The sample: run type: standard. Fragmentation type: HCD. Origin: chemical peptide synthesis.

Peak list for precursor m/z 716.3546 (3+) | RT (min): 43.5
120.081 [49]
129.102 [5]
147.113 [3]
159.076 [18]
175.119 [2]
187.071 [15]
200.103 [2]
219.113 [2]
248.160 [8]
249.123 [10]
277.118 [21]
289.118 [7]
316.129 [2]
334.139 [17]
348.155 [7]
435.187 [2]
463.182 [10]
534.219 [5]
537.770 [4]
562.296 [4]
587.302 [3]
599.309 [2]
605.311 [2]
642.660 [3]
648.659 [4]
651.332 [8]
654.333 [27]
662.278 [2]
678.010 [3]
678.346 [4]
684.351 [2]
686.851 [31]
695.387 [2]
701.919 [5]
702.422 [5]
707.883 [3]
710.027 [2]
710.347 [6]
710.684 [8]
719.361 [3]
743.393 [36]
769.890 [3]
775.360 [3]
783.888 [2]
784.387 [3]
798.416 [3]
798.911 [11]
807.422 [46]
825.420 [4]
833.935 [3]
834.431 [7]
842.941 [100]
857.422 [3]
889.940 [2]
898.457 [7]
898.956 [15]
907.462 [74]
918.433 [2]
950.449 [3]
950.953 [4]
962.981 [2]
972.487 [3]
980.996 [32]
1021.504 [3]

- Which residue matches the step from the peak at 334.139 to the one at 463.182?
  The peaks are 129.043 apart, matching glutamate (E) with residue mass 129.043.

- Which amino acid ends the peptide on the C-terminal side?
  Lysine, symbol K.

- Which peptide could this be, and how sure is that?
  DAFEAQLAQVRHEFQETK
Certainty: firm

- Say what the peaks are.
  120.081 is Imm-F | 129.102 is y1-H2O | 147.113 is y1 | 159.076 is a2 | 187.071 is b2 | 200.103 is int. AQ | 219.113 is int. AF | 248.160 is y2 | 249.123 is int. FE-CO | 277.118 is int. FE | 316.129 is b3-H2O | 334.139 is b3 | 348.155 is int. AFE | 435.187 is a4 | 463.182 is b4 | 534.219 is b5 | 537.770 is y8++ | 587.302 is y9++ | 605.311 is y15+++ | 651.332 is y10++ | 654.333 is y16+++ | 662.278 is b6 | 678.010 is y17+++ | 678.346 is y17+++ M+1 | 686.851 is y11++ | 710.347 is prec-H2O+++ | 710.684 is prec-NH3+++ | 743.393 is y12++ | 775.360 is b7 | 798.416 is y13-H2O++ | 798.911 is y13-NH3++ | 807.422 is y13++ | 833.935 is y14-H2O++ | 834.431 is y14-NH3++ | 842.941 is y14++ | 898.457 is y15-H2O++ | 898.956 is y15-NH3++ | 907.462 is y15++ | 918.433 is y7 | 950.449 is b16++ | 950.953 is b16++ M+1 | 972.487 is y16-NH3++ | 980.996 is y16++